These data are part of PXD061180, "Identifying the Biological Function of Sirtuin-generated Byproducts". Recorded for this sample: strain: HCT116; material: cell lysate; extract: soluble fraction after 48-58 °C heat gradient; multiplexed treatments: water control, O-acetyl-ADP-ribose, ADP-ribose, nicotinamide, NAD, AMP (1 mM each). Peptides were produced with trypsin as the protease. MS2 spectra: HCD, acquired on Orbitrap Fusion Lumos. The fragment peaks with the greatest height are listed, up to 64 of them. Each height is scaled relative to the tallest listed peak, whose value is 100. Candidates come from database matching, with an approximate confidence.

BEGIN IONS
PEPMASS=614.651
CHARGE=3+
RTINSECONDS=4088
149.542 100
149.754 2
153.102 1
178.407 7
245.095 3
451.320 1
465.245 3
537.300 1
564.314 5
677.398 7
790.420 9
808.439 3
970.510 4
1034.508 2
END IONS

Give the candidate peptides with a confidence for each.
[TMTpro]-C[Carbamidomethyl]VLMPM[Oxidation]PSLGFNR (good, 90%)

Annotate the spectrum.
790.420 [y7], 677.398 [b3], 564.314 [b2], 970.510 [y9-CH4SO], 808.439 [b4], 465.245 [b1], 1034.508 [y9]

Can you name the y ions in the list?
y7 and y9.

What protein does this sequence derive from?
Protein YIPF4 (YIPF4, Q9BSR8), residues 94 to 106.